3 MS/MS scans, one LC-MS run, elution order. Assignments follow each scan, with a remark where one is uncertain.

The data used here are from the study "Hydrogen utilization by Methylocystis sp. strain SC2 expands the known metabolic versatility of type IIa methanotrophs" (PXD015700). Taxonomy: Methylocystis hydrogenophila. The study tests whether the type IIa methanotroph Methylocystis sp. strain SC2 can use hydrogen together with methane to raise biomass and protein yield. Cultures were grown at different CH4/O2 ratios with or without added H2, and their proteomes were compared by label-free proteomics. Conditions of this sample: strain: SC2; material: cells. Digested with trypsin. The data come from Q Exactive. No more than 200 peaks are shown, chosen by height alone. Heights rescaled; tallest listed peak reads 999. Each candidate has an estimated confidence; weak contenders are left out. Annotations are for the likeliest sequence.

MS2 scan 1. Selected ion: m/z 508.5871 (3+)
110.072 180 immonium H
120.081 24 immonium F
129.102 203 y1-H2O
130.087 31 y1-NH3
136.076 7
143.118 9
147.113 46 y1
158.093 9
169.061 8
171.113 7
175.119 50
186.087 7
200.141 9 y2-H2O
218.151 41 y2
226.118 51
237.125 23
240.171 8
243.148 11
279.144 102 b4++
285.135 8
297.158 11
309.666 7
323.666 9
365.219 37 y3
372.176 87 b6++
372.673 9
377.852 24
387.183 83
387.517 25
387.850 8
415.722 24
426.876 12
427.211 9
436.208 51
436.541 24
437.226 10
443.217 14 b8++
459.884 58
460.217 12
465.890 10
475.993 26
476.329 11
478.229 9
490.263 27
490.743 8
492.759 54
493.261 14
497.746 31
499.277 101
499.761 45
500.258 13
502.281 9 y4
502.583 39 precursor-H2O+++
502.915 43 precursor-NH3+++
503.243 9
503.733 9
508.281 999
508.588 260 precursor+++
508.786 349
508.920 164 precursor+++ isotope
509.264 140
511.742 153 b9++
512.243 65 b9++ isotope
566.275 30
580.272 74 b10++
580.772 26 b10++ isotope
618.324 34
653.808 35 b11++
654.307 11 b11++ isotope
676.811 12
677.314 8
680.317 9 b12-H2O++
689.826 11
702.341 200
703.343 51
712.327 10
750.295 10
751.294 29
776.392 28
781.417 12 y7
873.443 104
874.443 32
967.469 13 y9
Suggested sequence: RRD[Methyl]DADAAHHFAK [35%] or RRDD[Methyl]ADAAHHFAK [35%] or R[Methyl]RDDADAAHHFAK [10%] or RR[Methyl]DDADAAHHFAK [10%]
Measured neutral mass: 1522.739 Da

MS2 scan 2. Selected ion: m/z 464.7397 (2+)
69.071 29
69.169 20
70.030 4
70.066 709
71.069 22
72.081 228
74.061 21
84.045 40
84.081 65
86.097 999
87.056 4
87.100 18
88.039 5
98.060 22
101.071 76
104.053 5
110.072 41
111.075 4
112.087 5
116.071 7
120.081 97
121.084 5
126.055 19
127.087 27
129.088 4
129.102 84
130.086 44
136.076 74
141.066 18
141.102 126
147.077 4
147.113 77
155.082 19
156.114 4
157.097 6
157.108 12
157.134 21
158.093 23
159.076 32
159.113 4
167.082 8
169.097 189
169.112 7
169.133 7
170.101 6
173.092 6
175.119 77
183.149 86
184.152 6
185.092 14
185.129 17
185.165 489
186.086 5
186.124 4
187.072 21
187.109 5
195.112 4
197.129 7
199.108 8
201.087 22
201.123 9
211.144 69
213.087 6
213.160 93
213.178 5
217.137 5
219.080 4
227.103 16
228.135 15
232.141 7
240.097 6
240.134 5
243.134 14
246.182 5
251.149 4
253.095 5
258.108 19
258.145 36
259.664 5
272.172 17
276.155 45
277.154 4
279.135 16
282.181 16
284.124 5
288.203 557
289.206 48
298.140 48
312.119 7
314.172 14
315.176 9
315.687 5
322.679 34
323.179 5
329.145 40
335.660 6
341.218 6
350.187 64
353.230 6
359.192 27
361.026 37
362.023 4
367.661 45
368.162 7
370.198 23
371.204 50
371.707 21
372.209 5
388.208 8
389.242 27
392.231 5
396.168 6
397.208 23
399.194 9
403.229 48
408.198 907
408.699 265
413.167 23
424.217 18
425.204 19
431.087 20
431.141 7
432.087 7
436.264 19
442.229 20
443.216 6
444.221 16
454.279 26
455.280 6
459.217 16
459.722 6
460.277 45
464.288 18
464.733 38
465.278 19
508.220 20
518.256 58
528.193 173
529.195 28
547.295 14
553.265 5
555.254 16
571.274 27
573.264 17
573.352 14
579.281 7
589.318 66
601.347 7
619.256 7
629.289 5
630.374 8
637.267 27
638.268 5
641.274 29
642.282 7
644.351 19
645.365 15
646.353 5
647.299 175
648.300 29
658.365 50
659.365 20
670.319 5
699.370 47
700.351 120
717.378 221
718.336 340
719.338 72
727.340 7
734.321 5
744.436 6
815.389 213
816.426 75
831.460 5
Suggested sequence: unknown
Measured neutral mass: 927.465 Da

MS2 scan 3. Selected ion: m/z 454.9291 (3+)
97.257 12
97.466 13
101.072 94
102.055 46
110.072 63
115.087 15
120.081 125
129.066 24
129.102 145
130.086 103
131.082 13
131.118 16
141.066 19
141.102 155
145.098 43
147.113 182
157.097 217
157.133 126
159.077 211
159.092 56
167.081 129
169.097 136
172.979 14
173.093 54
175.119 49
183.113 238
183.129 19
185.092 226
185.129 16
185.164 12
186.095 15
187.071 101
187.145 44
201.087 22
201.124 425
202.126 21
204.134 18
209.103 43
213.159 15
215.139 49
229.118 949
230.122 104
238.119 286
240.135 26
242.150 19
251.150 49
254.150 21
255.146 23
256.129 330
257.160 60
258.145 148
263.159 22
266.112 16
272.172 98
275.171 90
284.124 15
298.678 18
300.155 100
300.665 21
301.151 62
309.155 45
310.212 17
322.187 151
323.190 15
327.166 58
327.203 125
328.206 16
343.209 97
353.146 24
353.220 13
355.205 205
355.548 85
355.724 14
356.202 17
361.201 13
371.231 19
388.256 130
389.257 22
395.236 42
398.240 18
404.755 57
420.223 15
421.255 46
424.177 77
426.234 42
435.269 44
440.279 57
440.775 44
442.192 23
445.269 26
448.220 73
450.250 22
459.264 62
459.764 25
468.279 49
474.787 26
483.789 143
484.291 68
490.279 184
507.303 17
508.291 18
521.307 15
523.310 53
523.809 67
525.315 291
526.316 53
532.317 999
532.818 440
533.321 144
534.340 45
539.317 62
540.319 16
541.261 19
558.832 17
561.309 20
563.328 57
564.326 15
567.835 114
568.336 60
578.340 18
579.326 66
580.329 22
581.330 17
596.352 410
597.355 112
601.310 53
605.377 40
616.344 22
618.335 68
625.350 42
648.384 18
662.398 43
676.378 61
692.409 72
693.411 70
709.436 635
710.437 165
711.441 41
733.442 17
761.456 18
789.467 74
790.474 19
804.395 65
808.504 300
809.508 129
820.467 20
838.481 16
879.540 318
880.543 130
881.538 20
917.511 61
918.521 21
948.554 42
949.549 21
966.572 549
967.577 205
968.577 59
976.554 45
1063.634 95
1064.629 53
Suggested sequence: unidentified
Measured neutral mass: 1361.765 Da